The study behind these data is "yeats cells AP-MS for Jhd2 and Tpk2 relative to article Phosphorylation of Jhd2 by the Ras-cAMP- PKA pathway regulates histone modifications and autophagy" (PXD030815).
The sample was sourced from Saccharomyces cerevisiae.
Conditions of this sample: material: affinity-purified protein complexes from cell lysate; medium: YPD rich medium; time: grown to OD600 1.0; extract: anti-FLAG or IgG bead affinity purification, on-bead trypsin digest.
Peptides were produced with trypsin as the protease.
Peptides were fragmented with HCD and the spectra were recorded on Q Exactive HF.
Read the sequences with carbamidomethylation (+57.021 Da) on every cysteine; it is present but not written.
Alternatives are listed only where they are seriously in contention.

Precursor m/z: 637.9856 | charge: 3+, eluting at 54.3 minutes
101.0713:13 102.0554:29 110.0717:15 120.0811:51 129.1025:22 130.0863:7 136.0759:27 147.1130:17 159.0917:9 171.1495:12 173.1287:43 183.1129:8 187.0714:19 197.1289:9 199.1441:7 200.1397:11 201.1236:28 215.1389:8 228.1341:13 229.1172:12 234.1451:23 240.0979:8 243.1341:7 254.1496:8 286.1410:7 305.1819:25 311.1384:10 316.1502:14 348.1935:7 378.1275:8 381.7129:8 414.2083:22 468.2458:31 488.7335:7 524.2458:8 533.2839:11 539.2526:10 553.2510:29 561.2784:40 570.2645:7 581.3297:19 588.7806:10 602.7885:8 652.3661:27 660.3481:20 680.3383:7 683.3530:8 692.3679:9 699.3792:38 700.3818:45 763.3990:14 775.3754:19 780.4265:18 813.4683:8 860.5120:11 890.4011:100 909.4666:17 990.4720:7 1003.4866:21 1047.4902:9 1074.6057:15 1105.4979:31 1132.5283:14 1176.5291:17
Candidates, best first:
  REQFVDDLEQALYASK | 0.99
Chemical formula: C84H130N22O29 | Share of listed intensity explained: 57% | Organism: Saccharomyces cerevisiae | Observed mass: 1910.935 Da | Termini: one end was not made by the enzyme
Fragment matches:
ion	m/z
y(1)	147.1130
y(2)	234.1451
y(3)	305.1819
y(4)	468.2458
y(5)	581.3297
y(6)	652.3661
y(7)	780.4265
y(8)	909.4666
b(3)	414.2083
b(4)	561.2784
b(5)	660.3481
b(6)	775.3754
b(7)	890.4011
b(8)	1003.4866
b(9)	1132.5283
y(1)-H2O	129.1025
y(1)-NH3	130.0863
y(7)-NH3	763.3990
y(7)-H2O++	381.7129
a(4)	533.2839
internal DL-CO	201.1236
internal LE-CO	215.1389
internal DL	229.1172
internal LE	243.1341
internal ALY	348.1935
immonium Q	101.0713
immonium E	102.0554
immonium F	120.0811
immonium Y	136.0759